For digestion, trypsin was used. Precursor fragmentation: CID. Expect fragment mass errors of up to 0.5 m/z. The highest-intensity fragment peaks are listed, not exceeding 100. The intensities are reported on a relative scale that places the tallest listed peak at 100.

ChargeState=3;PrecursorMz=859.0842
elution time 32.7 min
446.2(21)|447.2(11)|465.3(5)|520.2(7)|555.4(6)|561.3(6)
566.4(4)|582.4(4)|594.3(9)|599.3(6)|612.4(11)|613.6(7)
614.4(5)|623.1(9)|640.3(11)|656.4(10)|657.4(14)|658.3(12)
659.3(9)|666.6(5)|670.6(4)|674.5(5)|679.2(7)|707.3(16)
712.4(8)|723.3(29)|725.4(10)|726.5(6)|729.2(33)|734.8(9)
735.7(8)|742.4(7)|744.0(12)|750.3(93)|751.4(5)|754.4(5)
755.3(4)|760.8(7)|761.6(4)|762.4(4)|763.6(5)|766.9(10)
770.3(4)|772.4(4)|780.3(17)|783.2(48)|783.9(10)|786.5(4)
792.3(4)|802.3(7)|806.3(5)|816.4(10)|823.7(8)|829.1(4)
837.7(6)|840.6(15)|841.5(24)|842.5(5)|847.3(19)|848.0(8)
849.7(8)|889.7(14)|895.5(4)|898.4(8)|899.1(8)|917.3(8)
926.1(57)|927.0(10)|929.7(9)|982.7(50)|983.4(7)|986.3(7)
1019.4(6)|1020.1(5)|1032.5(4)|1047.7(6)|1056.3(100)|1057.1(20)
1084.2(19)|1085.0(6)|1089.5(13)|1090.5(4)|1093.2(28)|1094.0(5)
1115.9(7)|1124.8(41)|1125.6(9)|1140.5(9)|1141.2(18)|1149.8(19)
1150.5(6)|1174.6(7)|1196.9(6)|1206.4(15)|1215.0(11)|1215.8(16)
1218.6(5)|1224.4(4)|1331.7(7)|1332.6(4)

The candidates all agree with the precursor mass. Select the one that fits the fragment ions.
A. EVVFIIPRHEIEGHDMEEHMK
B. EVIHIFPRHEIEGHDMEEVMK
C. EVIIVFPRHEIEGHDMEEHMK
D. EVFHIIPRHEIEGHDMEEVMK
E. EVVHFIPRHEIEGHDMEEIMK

The answer is E. The counts of b and y ions that match are 8 for A, 7 for B, 7 for C, 7 for D and 25 for E.

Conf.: high, 99%
Fragment ions:
- 465.3: b4
- 520.2: y4
- 594.3: b5-H2O
- 612.4: b5
- 623.1: b10^2
- 707.3: b6-H2O
- 725.4: b6
- 726.5: b6 M+1
- 729.2: b18^3
- 744.0: b12^2
- 750.3: y18^3
- 766.9: b19^3
- 772.4: b13^2
- 780.3: y6
- 783.2: y19^3
- 816.4: y20^3
- 895.5: y7
- 898.4: b15^2
- 926.1: y15^2
- 982.7: y16^2
- 1032.5: y8
- 1056.3: y17^2
- 1084.2: b18-H2O^2
- 1089.5: y9
- 1090.5: y9 M+1
- 1093.2: b18^2
- 1124.8: y18^2
- 1140.5: b19-H2O^2
- 1149.8: b19^2
- 1218.6: y10
- 1331.7: y11
- 1332.6: y11 M+1